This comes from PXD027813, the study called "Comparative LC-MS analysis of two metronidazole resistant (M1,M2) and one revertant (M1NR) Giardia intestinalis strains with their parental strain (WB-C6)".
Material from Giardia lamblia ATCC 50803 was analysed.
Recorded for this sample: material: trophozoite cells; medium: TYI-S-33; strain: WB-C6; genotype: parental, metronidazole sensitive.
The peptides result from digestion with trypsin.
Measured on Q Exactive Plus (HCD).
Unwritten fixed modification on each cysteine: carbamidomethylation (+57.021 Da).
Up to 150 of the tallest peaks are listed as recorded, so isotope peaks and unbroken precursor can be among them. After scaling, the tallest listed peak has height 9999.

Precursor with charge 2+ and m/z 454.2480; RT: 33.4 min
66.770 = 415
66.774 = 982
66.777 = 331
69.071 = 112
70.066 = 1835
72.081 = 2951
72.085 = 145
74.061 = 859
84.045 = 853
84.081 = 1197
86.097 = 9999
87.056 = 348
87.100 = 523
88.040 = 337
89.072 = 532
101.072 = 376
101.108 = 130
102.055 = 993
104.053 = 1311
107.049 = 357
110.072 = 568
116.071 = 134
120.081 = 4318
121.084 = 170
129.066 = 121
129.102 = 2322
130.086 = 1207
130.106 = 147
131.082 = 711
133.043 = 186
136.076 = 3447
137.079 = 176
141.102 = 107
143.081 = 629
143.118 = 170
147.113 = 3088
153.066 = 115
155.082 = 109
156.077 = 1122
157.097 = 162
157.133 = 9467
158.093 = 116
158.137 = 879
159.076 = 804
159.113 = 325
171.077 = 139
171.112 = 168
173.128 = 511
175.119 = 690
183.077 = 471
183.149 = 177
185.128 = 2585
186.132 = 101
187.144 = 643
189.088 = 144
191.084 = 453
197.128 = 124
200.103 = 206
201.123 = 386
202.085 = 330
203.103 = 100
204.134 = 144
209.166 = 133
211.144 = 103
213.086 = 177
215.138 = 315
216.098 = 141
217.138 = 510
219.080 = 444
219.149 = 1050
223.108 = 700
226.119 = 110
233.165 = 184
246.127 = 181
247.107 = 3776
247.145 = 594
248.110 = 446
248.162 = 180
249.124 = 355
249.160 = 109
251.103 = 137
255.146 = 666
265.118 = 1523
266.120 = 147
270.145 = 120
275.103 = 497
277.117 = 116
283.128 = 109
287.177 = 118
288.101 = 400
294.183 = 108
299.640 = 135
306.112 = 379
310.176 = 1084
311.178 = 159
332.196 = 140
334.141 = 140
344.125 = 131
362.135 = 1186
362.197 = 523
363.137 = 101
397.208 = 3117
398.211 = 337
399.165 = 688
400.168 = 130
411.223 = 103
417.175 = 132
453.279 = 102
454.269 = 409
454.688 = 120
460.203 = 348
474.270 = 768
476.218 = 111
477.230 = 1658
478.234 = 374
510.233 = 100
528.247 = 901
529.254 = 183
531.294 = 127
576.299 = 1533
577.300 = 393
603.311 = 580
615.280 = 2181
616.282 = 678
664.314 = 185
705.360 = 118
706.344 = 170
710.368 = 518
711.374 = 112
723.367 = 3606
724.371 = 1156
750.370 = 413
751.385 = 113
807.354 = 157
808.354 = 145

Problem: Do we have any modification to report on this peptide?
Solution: No, there is none to report.

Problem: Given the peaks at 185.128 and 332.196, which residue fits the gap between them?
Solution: Subtraction gives 147.068, which matches the residue mass of phenylalanine (F) (147.068).

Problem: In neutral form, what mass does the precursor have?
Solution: Taking the proton mass 1.00728 off the m/z and then multiplying by 2 gives 906.481 Da.

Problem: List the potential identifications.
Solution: AIFVDNTK (prob. 99%)

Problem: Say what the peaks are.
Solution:
147.113  y1
248.162  y2
477.230  y4
576.299  y5
723.367  y6
185.128  b2
332.196  b3
129.102  y1-H2O
130.086  y1-NH3
460.203  y4-NH3
705.360  y6-H2O
706.344  y6-NH3
157.133  a2
216.098  int NT
219.149  int FV-CO
247.145  int FV
72.081  immonium V
74.061  immonium T
84.081  immonium K-NH3
86.097  immonium L/I
87.056  immonium N
88.040  immonium D
101.108  immonium K
120.081  immonium F
87.100  immonium L/I isotope
121.084  immonium F isotope
130.106  y1-H2O isotope
158.137  a2 isotope
186.132  b2 isotope
478.234  y4 isotope
577.300  y5 isotope
724.371  y6 isotope

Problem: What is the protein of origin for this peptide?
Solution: Ornithine cyclodeaminase (GL50803_002452, A8BZ84, Giardia intestinalis), residues 157 to 164.